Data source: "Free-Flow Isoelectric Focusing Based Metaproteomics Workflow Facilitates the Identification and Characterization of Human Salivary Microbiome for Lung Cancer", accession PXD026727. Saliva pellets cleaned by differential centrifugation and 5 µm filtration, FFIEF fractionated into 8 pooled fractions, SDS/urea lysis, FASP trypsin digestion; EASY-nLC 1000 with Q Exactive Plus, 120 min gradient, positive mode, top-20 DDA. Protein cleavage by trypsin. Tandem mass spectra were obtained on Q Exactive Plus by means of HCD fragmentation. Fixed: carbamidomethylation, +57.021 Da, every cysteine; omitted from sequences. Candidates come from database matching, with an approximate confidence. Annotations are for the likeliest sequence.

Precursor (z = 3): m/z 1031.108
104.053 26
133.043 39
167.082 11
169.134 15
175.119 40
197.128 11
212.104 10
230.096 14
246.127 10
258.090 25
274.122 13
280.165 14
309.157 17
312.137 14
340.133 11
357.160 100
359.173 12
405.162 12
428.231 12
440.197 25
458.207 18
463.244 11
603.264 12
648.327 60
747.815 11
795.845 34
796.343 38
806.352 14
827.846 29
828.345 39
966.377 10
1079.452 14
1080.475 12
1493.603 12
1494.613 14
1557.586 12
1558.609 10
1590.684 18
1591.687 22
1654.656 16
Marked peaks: y1 +R 175.119; y3 +CK 463.244; y5 +GQ 648.327; y13 1654.656; y13^2+ 827.846; b2 +CP 258.090; b3 +V 357.160; b4 +T 458.207; b7 +YGQ 806.352; b8 +C 966.377; b9 +L 1079.452; y13-CH4SO 1590.684; y13-CH4SO^2+ 795.845; b4-H2O 440.197; b5-H2O 603.264; a1 133.043; a2 230.096; internal PV-CO 169.134; internal PV 197.128; internal NP 212.104; internal CL-CO 246.127; internal CL 274.122; internal NPP 309.157; internal MLN 359.173; internal CLM 405.162; imm(M) 104.053; y13-CH4SO^2+ M+1 796.343; y13^2+ M+1 828.345; y13-CH4SO M+1 1591.687
Candidate sequences:
* CPVTYGQCLMLNPPNFCEM(ox)DGQCKR (prob. 0.90)
Mods: oxidation on M19 | Elemental formula: C127H199N37O41S6 | Monoisotopic mass: 3090.2948 Da | Explained intensity: 84% | Cleavages seen: 10 of 24 | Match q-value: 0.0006 | Precursor neutral mass: 3090.302 Da | Stretches of unproven order: C1-P2, Y5-Q7, M10-N12, P13-D20, G21-Q22, C23-K24